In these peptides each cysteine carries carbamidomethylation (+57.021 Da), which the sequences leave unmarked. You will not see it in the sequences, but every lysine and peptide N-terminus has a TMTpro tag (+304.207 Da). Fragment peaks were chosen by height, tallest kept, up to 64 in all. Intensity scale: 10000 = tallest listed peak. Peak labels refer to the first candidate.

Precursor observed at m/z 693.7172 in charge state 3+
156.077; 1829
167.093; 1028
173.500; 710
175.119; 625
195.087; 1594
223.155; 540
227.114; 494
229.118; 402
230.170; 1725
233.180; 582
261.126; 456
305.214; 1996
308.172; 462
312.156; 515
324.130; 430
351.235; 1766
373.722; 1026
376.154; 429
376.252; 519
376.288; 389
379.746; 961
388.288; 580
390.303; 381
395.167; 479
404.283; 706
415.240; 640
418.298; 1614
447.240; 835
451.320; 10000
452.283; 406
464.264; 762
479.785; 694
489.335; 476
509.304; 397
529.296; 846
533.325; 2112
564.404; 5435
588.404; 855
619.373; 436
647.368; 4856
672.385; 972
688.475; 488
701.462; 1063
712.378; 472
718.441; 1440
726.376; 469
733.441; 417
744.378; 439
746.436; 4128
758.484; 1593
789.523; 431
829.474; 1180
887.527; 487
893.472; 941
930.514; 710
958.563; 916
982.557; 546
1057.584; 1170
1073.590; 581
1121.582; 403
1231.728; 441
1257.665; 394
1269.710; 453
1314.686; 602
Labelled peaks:
451.320	y1+
564.404	y2+
701.462	y3+
351.235	y3++
758.484	y4+
379.746	y4++
887.527	y5+
958.563	y6+
479.785	y6++
1073.590	y7+
418.298	b1+
533.325	b2+
647.368	b3+
746.436	b4+
893.472	b5+
1121.582	b7+
1269.710	y9-CH4SO+
829.474	b5-CH4SO+
1057.584	b7-CH4SO+
1257.665	b9-CH4SO+
1314.686	b10-CH4SO+
390.303	a1+
619.373	a3+
718.441	a4+
672.385	prec-CH4SO+++
167.093	internal-GH-CO
195.087	internal-GH
229.118	internal-LD
261.126	internal-M(ox)L
308.172	internal-GHI
324.130	internal-EGH
376.154	internal-M(ox)LD
395.167	internal-AEGH
305.214	tag ion
ID: LDNVM(ox)LDAEGHIK, probability 0.99
Theoretical neutral mass: 2078.1327 Da
From protein: Protein kinase C gamma type (Prkcg, P63319)
Residues: 483-495
Observed mass: 2078.130 Da
Order not shown by the fragments: none

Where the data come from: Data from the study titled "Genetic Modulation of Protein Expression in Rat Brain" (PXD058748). Sample from Rattus norvegicus. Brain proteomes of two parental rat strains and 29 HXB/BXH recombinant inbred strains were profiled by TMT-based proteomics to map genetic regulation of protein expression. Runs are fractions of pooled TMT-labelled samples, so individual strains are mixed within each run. Experimental condition: material: whole brain. Cleaved with trypsin. Instrument and fragmentation method: Orbitrap Fusion, HCD.